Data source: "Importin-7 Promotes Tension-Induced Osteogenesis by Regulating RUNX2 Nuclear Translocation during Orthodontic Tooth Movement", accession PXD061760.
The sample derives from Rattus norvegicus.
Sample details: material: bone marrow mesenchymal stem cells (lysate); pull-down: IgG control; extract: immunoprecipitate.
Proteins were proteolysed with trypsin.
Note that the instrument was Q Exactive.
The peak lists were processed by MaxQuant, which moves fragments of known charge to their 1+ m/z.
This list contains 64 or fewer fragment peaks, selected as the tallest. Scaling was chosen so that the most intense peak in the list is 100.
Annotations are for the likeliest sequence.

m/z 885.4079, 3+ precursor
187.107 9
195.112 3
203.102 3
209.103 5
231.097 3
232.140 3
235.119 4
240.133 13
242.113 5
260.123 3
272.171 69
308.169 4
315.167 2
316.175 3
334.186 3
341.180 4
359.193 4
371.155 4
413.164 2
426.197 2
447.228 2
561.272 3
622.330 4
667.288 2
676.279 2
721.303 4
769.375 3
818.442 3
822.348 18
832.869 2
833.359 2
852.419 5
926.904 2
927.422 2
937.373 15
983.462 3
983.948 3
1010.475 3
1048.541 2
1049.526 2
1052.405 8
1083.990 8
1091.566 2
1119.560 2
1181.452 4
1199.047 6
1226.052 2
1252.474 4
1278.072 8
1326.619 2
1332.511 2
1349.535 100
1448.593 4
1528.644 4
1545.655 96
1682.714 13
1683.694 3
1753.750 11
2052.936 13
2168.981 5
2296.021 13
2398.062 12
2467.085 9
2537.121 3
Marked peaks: 232.14 (y2+); 447.23 (y4+); 561.27 (y5+); 721.30 (y6+); 822.35 (y7+); 937.37 (y8+); 1052.41 (y9+); 1181.45 (y10+); 1252.47 (y11+); 1349.54 (y12+); 1448.59 (y13+); 1545.66 (y14+); 1682.71 (y15+); 1753.75 (y16+); 926.90 (y17++); 983.46 (y18++); 2052.94 (y19+); 1083.99 (y20++); 2296.02 (y21+); 1199.05 (y22++); 1278.07 (y24++); 187.11 (b2+); 359.19 (b4+); 1332.51 (y12-NH3+); 1528.64 (y14-NH3+); 1226.05 (y23-NH3++); 2537.12 (y24-H2O+); 240.13 (b3-H2O+); 341.18 (b4-H2O+); 203.10 (internal TE-CO); 209.10 (internal AH); 231.10 (internal TE); 235.12 (internal HP); 242.11 (internal SAT-H2O); 260.12 (internal SAT); 308.17 (internal VAH); 315.17 (internal NSL); 334.19 (internal HPV); 413.16 (internal PAED)
Interpretation: VSATENSLVAHPVPAEDDTC[Carbamidomethyl]NSQGR
Estimated probability: 99%
Other contenders: none in contention
PTMs: carbamidomethylation on C20; Precursor error: -0.7 ppm; Cleavages seen: 22 of 24; Taxon: Rattus norvegicus